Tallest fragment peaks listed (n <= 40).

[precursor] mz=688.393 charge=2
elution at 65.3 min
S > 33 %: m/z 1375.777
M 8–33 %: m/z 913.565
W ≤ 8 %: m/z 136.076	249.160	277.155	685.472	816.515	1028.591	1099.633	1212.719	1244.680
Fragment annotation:
685.472: y6+
816.515: y7+
913.565: y8+
1028.591: y9+
1099.633: y10+
1212.719: y11+
277.155: b2+
1244.680: b11+
249.160: a2+
1375.777: prec+
136.076: imm(Y)
Top hit: YLADPMKARVVL
Posterior probability: 99%
Competing matches: nothing close
Mods: none; Bonds covered: 7 of 11; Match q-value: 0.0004; From protein: Signal recognition particle 9 kDa protein (SRP9, P49458); Location: 18-29; Taxon: Homo sapiens; Observed mass: 1374.771 Da; Order not shown by the fragments: K7-V11

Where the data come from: Sample origin: Homo sapiens. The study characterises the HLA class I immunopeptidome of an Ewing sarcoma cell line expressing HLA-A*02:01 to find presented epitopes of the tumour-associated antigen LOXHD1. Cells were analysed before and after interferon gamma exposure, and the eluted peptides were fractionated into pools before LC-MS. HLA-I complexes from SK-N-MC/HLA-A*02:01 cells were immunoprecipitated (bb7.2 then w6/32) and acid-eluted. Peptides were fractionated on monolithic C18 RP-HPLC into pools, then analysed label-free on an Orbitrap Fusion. Sample conditions: run type: fraction series; strain: SK-N-MC expressing HLA-A*02:01; material: cells; health: Ewing sarcoma; treatment: untreated; extract: HLA class I peptides (bb7.2 immunoprecipitation); fraction: 5. The experiment did not involve protease digestion of the sample. Instrument = Orbitrap Fusion.